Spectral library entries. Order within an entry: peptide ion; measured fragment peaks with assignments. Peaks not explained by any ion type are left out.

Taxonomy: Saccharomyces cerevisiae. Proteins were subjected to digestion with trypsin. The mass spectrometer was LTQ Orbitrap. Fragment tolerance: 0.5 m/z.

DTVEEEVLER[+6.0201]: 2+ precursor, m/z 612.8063
423.33 524 y3
504.94 445 y8++
522.49 350 y4
603.94 999 p-H2O++
651.47 369 y5
703.33 252 b6
780.56 719 y6
784.50 172 b7-H2O
802.39 456 b7
891.61 149 y7-H2O
909.72 935 y7
1008.71 460 y8
ID confidence: 0.99